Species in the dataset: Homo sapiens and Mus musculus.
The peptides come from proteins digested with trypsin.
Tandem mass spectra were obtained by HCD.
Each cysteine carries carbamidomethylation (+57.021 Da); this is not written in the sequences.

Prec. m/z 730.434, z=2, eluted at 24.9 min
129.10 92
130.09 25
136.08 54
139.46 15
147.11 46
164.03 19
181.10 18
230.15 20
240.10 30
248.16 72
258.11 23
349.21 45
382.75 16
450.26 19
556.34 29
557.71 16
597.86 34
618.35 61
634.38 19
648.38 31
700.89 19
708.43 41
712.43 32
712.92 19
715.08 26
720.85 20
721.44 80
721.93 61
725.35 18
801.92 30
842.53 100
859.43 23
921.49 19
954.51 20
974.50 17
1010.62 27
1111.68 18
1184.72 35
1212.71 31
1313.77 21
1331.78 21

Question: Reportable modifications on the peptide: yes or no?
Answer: The answer is no.

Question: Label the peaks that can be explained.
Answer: y1 +K = 147.11, y2 +T = 248.16, y3 +T = 349.21, y4 +T = 450.26, y6 +PA = 618.35, y11 = 1184.72, y12 +F = 1331.78, b7 = 842.53, b9 +PA = 1010.62, b10 +T = 1111.68, b10++ = 556.34, b11 +T = 1212.71, b12 +T = 1313.77, y1-H2O = 129.10, y1-NH3 = 130.09, y2-H2O = 230.15, b6-NH3 = 712.43, b11-H2O++ = 597.86, b12-H2O++ = 648.38, parent-H2O++ = 721.44, parent-NH3++ = 721.93

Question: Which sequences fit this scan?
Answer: KFSRPLLPATTTK
How sure: 99%

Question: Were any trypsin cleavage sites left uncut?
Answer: Yes: after K1 (1 in all).